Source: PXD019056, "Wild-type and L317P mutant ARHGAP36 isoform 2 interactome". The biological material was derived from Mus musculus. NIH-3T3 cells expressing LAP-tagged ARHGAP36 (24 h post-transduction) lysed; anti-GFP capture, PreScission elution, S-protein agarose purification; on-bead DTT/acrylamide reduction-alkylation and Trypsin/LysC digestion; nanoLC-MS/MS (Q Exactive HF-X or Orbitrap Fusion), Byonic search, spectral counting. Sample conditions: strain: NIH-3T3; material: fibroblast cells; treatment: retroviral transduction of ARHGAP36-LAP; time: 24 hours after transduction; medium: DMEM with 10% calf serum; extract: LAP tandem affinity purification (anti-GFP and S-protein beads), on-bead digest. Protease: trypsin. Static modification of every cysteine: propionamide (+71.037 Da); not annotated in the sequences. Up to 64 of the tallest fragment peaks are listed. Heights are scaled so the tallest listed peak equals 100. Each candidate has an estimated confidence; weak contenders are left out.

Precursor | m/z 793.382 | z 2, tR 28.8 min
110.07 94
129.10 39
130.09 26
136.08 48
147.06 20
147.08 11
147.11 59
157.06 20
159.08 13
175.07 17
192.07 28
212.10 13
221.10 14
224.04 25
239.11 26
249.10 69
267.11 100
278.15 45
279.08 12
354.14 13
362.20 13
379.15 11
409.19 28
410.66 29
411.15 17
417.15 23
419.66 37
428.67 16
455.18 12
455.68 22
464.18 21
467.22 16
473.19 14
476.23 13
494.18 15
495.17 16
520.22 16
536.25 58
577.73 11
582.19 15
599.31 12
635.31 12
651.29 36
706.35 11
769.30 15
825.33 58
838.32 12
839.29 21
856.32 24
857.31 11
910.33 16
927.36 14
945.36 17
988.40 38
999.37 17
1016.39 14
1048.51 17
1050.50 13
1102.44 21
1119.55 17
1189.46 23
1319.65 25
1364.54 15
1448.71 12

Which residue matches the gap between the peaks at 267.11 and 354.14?
Delta = 87.03; match: serine (S) (residue mass 87.03).

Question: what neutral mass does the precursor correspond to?
It comes to 1584.749 Da, via (m/z − 1.00728) × 2.

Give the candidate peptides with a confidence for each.
HESLADVQAVCSQK [high, 99%]

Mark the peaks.
mz,ion
110.07,immonium H
129.10,y1-18
130.09,y1-17
147.11,y1
239.11,a2
249.10,b2-18
267.11,b2
354.14,b3
362.20,y3
409.19,y7-17^2+
467.22,b4
476.23,b9^2+
536.25,y4
706.35,y6
1048.51,y9
1119.55,y10
1319.65,y12
1448.71,y13

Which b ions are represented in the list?
b2, b3, b4 and b9.

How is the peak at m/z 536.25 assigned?
m/z 536.25 corresponds to y4, i.e. the last 4 residues (CSQK), charge 1+.

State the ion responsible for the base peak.
m/z: 267.11 | Ion: b2 | Description: the first 2 residues (HE), charge 1+

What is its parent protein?
Ribonuclease pancreatic (RNASE1, P61823, Bos taurus), residues 74 to 87.